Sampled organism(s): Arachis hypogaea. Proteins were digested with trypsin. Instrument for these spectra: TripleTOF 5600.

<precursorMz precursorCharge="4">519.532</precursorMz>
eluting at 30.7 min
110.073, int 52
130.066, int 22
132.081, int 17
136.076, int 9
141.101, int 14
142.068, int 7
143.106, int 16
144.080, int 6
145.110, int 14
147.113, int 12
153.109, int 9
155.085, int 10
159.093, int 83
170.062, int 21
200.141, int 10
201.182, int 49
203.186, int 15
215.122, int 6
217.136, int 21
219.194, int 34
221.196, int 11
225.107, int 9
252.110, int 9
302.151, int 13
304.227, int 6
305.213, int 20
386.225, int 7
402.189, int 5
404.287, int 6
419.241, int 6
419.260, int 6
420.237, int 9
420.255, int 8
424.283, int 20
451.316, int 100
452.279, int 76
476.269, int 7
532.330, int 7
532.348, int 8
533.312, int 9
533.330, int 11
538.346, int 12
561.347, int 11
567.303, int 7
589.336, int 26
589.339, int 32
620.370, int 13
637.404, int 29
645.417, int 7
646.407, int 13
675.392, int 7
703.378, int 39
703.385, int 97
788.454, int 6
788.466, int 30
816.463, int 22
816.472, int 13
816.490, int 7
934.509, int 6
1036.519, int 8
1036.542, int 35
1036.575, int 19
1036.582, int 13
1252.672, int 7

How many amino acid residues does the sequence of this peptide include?
12 residues in total.

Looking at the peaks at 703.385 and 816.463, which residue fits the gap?
Subtraction gives 113.078, which matches the residue mass of leucine or isoleucine (L/I) (113.084).

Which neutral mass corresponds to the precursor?
2074.099 Da [(m/z − 1.00728) × 4].

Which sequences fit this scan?
- (itraq8)-FHNIYGPFGTWK(itraq8) - 0.99

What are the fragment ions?
  451.32 y1 +K(itraq8)
  452.28 b1 +(itraq8)-F
  589.34 b2 +H
  703.39 b3 +N
  816.46 b4 +I
  1036.54 b6 +YG
  567.30 b7 2+ +P
  620.37 y2-NH3
  424.28 a1
  561.35 a2
  675.39 a3
  788.47 a4
  252.11 internal HN
  110.07 immonium H
  136.08 immonium Y
  159.09 immonium W
  305.21 tag ion

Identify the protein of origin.
NAD-dependent epimerase/dehydratase domain-containing protein (Ahy_A06g027525, A0A445CNY6), residues 200 to 211 (not unique: other genes encoding it, 1).

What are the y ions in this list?
y1.

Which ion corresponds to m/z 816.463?
m/z 816.463 is labelled b4, which refers to the first 4 residues (FHNI), charge 1+.